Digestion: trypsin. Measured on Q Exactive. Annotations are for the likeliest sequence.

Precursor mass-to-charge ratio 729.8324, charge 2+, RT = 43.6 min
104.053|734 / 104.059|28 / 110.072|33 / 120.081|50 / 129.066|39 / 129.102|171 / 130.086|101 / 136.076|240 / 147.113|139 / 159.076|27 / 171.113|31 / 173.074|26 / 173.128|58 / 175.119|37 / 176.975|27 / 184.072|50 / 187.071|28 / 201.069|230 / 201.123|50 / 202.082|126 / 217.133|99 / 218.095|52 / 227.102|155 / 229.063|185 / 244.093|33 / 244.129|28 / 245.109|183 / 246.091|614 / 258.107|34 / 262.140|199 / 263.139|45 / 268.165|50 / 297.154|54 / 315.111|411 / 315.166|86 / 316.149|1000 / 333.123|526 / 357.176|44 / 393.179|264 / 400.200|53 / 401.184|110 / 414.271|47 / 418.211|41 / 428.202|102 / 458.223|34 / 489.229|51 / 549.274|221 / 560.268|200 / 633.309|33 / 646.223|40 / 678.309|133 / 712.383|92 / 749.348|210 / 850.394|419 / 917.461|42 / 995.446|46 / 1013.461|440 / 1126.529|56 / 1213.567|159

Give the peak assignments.
104.053 (immonium M); 129.102 (y1-H2O); 130.086 (y1-NH3); 136.076 (immonium Y); 147.113 (y1); 159.076 (internal-EG-CO); 173.128 (internal-SL-CO); 184.072 (internal-NS-H2O); 187.071 (internal-EG); 201.123 (internal-SL); 202.082 (internal-NS); 218.095 (a2); 229.063 (b2-NH3); 244.129 (y2-H2O); 245.109 (y2-NH3); 246.091 (b2); 258.107 (internal-AEG); 262.140 (y2); 297.154 (internal-NSL-H2O); 315.111 (b3-H2O); 315.166 (internal-NSL); 333.123 (b3); 357.176 (internal-AEGV); 393.179 (y3); 428.202 (b4-H2O); 549.274 (y5); 678.309 (y6); 749.348 (y7); 850.394 (y8); 995.446 (y9-H2O); 1013.461 (y9); 1126.529 (y10); 1213.567 (y11)

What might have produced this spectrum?
  MNSLYTAEGVMDK: firm

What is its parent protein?
RNA polymerase sigma factor FliA (fliA, P0AEM8), residues 1 to 13.